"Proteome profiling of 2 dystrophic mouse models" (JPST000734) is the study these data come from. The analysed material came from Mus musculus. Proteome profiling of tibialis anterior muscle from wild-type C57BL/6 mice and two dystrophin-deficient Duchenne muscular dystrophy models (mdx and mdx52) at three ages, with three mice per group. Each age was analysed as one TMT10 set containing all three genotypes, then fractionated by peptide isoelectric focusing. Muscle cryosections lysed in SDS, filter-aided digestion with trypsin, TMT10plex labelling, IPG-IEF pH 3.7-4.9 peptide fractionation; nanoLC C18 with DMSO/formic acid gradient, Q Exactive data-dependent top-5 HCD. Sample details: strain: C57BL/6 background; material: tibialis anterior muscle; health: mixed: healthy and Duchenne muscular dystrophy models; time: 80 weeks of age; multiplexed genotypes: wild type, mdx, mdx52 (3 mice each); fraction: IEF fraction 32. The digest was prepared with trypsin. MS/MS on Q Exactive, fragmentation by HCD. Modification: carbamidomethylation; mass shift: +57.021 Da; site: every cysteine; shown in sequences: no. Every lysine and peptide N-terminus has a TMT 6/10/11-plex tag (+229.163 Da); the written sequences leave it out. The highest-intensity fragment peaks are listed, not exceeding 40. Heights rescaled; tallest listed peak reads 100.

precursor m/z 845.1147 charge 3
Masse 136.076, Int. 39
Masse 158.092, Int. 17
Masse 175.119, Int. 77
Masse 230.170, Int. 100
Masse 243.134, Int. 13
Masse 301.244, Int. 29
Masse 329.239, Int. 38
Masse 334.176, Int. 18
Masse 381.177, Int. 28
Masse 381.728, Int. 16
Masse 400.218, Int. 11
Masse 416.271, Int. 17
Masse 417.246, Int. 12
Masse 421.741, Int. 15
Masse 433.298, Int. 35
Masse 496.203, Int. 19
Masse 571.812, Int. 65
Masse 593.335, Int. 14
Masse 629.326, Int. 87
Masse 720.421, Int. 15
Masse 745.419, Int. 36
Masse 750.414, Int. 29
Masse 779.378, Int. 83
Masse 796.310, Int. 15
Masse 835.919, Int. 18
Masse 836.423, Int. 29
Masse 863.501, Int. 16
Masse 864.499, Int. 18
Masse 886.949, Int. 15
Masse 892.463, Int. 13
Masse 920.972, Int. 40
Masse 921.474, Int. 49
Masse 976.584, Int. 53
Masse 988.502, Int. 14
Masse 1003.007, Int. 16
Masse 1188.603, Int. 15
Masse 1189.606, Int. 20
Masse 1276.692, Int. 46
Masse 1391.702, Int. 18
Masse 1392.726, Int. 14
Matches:
1. VSW[+3.9949]RPPADDGGADILGYILER (0.85)
Mods: oxidation to kynurenine on W3 | Molecular formula: C110[13C]4H178N29[15N]O35 | Monoisotopic mass: 2532.3175 Da | Precursor error: +1.9 ppm | Backbone bonds with an ion: 11 of 20 | From protein: Titin (Ttn, A2ASS6) | Protein's organism: Mus musculus | Order taken from the database: W3-R4, P5-D8, G10-D13, Y17-I18, L19-E20
Labelled peaks: 136.076 -> Y immonium; 158.092 -> y1-NH3; 175.119 -> y1; 230.170 -> cleaved tag; 243.134 -> int LE; 301.244 -> a1; 329.239 -> b1; 334.176 -> int LGY; 381.177 -> int PPAD; 381.728 -> b4(2+); 400.218 -> y3-NH3; 416.271 -> b2; 417.246 -> y3; 421.741 -> b5-NH3(2+); 496.203 -> int PPADD; 571.812 -> b8(2+); 629.326 -> b9(2+); 745.419 -> b4-NH3; 750.414 -> y6; 779.378 -> b13(2+); 835.919 -> b14(2+); 836.423 -> b14(2+) M+1; 863.501 -> y7; 892.463 -> b15(2+); 920.972 -> b16(2+); 921.474 -> b16(2+) M+1; 976.584 -> y8; 1276.692 -> y12